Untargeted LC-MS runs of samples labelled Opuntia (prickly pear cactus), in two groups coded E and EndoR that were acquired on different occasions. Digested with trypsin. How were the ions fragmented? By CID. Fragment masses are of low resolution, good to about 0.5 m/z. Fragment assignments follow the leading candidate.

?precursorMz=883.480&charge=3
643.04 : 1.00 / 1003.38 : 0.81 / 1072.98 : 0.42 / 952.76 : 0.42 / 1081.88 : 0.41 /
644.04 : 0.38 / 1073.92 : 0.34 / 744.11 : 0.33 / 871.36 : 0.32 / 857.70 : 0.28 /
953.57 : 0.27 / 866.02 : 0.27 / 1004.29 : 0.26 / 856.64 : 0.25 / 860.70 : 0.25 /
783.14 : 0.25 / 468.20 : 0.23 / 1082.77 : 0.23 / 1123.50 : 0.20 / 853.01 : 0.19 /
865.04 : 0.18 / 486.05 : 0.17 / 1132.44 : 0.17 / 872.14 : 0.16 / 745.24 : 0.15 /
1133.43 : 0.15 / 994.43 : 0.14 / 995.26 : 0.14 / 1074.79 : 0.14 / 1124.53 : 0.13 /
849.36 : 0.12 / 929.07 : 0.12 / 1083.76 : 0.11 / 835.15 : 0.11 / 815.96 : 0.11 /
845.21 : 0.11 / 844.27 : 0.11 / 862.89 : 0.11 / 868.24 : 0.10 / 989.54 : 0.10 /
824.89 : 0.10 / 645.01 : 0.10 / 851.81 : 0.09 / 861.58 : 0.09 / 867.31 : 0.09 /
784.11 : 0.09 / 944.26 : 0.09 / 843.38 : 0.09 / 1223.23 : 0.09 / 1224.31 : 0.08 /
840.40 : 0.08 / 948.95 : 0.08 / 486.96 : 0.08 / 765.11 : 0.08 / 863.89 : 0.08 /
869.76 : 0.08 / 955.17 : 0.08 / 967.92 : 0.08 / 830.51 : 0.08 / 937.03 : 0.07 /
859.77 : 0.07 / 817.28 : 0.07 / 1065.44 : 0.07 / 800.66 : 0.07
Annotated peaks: 643.04 y5; 1003.38 b21(2+); 952.76 b20(2+); 1081.88 y21(2+); 644.04 y5 M+1; 744.11 y6; 783.14 b8; 486.05 b5; 1132.44 y22(2+); 745.24 y6 M+1; 929.07 y8; 835.15 y16(2+); 815.96 b17-H2O(2+); 824.89 b17(2+); 784.11 b8 M+1; 765.11 b8-H2O
Rank 1: EAALTPTVPVGTLATLLANATPDQQR
Probability correct: 0.90
Chemical formula: C115H194N32O39
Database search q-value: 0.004
Order taken from the database: E1-L4, P6-V8, P9-V10, G11-L17, N19-A20, P22-R26